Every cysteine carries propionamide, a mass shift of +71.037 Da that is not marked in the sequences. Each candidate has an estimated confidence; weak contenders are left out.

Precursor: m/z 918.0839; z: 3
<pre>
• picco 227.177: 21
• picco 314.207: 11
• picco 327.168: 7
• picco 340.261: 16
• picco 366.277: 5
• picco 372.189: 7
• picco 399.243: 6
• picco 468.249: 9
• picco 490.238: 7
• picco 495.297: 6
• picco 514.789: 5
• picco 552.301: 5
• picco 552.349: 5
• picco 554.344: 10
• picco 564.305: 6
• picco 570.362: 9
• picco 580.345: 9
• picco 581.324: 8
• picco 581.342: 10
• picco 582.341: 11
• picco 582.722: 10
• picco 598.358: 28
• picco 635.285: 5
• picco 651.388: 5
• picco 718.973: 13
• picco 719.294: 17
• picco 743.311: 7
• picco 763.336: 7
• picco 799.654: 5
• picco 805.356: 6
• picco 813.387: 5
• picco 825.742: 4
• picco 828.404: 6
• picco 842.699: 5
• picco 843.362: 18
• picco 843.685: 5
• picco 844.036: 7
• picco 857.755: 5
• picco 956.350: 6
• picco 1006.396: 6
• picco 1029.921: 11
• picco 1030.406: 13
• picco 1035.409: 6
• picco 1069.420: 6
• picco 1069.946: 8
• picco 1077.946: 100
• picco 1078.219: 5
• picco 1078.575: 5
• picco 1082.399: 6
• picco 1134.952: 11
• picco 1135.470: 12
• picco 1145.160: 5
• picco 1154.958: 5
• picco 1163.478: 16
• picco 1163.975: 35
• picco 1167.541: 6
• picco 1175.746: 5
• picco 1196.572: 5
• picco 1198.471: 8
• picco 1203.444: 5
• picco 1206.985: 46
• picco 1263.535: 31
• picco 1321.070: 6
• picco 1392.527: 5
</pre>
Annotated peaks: 805.356 [y6+], 1035.409 [y8+ +DD], 582.722 [y9++ +E], 1392.527 [y11+ +VE], 1077.946 [y17++], 1134.952 [y18++ +N], 1163.478 [y19++ +G], 1206.985 [y20++ +S], 1263.535 [y21++ +L], 842.699 [y21+++], 227.177 [b2+ +IL], 340.261 [b3+ +L], 598.358 [b6+ +SGN], 1069.420 [y17-NH3++], 1154.958 [y19-NH3++], 1198.471 [y20-NH3++], 580.345 [b6-H2O+], 581.324 [b6-NH3+], 570.362 [a6+], 314.207 [internal LLS], 372.189 [internal LSGN], 763.336 [internal PPFYEE], 1163.975 [y19++ isotope]
First choice: ILLSGNPPFYEEVEEDDYENHDK, 90%
PTMs: none; Matched intensity: 58%; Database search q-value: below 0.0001; From protein: CaM kinase-like vesicle-associated protein (CAMKV, Q8NCB2); Residues: 212-234; Termini: one end was not made by the enzyme

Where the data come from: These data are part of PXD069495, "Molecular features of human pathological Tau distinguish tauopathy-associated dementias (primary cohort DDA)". The sample under study is from Homo sapiens. Sample details: material: cerebral cortex; clinical group: chronic traumatic encephalopathy; extract: sarkosyl-insoluble fraction. Enzyme used for proteolysis: trypsin. Acquired on timsTOF Pro.